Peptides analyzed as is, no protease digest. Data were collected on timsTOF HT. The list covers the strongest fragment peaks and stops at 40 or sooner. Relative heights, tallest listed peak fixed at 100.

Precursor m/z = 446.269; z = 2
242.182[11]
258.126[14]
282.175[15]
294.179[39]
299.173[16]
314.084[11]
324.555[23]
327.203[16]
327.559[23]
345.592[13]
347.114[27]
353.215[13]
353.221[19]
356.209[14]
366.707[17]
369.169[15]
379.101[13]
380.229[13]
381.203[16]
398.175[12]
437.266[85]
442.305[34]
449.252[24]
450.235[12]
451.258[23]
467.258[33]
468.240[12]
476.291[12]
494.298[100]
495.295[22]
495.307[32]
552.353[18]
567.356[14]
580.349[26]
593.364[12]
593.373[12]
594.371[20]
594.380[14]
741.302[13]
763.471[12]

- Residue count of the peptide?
  Residue count: 8.

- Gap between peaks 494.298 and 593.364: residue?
  The residue mass of valine (V) is 99.068, which matches the gap of 99.066.

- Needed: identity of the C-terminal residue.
  F, that is, phenylalanine.

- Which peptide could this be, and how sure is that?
  QGLVSLKF
ID confidence: very strong

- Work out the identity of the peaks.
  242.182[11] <none>
258.126[14] <none>
282.175[15] <none>
294.179[39] <y(2)>
299.173[16] <b(3)>
314.084[11] <none>
324.555[23] <none>
327.203[16] <none>
327.559[23] <none>
345.592[13] <none>
347.114[27] <none>
353.215[13] <none>
353.221[19] <none>
356.209[14] <none>
366.707[17] <none>
369.169[15] <none>
379.101[13] <none>
380.229[13] <b(4)-H2O>
381.203[16] <none>
398.175[12] <none>
437.266[85] <precursor-H2O^2>
442.305[34] <none>
449.252[24] <none>
450.235[12] <none>
451.258[23] <none>
467.258[33] <b(5)-H2O>
468.240[12] <b(5)-NH3>
476.291[12] <y(4)-H2O>
494.298[100] <y(4)>
495.295[22] <none>
495.307[32] <none>
552.353[18] <none>
567.356[14] <none>
580.349[26] <b(6)-H2O>
593.364[12] <y(5)>
593.373[12] <none>
594.371[20] <none>
594.380[14] <none>
741.302[13] <none>
763.471[12] <y(7)>

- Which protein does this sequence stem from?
  Vacuolar protein sorting 13D (Vps13d, B1ART2), residues 1641 to 1648.